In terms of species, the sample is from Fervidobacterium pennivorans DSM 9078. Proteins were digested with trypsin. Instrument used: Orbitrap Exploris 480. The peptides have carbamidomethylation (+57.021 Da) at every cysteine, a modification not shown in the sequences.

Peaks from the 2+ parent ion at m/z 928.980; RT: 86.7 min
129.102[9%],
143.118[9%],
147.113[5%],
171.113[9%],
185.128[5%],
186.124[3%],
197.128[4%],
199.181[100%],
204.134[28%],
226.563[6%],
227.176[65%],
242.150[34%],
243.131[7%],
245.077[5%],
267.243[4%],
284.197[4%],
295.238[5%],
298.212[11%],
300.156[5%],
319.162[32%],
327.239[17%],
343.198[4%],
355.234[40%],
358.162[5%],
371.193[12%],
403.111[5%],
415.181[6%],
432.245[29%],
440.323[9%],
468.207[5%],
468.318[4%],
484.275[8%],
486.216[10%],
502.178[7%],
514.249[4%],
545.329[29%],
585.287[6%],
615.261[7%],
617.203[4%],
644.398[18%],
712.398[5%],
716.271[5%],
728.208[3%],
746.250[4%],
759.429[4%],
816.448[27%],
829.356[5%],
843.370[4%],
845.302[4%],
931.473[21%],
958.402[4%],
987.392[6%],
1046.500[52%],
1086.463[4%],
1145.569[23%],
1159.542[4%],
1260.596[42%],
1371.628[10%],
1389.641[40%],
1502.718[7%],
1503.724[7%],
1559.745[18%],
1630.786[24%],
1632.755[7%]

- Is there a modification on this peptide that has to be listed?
  No, there is none to report.

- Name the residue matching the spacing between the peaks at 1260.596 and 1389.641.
  The distance between the peaks is 129.045, which fits the residue mass of glutamate (E), 129.043.

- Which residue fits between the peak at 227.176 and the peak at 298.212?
  Taking the difference yields 71.036, in agreement with alanine (A), residue mass 71.037.

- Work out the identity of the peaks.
  y1 +K at 147.113, y2 +G at 204.134, y3 +D at 319.162, y4 +L at 432.245, y5 +L at 545.329, y6 +V at 644.398, y7 +D at 759.429, y8 +G at 816.448, y9 +D at 931.473, y10 +D at 1046.500, y11 +V at 1145.569, y12 +D at 1260.596, y13 +E at 1389.641, y14 +L at 1502.718, y15 +G at 1559.745, y16 +A at 1630.786, b2 +II at 227.176, b3 +A at 298.212, b4 +G at 355.234, b5 +L at 468.318, y1-H2O at 129.102, y2-H2O at 186.124, y13-H2O at 1371.628, a2 at 199.181, a4 at 327.239, a5 at 440.323, internal GL-CO at 143.118, internal GL at 171.113, internal IA at 185.128, internal IAG at 242.150, internal ED at 245.077, internal GLE at 300.156, internal LED at 358.162, internal AGLE at 371.193, internal DDGD at 403.111, internal GLED at 415.181, y14 M+1 at 1503.724

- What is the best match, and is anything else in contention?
  IIAGLEDVDDGDVLLDGK
Probability: 99%

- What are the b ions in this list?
  b2, b3, b4 and b5.

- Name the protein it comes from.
  Spermidine/putrescine import ATP-binding protein PotA (potA, H9U9X7), residues 50 to 67.